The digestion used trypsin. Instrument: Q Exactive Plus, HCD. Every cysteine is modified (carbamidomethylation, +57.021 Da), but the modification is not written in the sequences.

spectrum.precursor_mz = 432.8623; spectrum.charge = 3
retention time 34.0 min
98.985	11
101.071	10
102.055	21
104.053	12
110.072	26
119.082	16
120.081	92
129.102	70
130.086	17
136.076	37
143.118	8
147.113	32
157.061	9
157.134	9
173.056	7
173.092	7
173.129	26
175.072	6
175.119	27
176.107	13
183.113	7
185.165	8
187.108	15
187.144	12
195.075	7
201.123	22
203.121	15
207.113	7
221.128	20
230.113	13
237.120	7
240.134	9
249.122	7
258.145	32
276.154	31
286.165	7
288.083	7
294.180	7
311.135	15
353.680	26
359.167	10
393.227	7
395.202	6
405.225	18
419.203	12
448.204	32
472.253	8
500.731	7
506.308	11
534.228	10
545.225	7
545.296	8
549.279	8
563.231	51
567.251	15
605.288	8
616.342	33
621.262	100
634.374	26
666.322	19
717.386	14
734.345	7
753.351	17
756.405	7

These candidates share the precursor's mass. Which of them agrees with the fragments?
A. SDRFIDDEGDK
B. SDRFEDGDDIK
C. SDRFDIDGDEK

Candidate C. How many b and y ions does each candidate match? 5 for A, 2 for B and 8 for C.

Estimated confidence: confident, 99%
Fragment matches:
621.262 → b5
120.081 → immonium F
129.102 → y1-H2O
563.231 → y5
258.145 → y2-H2O
448.204 → y4
147.113 → y1
276.154 → y2
102.055 → immonium E
130.086 → y1-NH3
311.135 → b5^2
419.203 → internal DRF
359.167 → b3
534.228 → internal DRFD
545.225 → y5-H2O
288.083 → internal DGD
734.345 → b6
175.072 → a2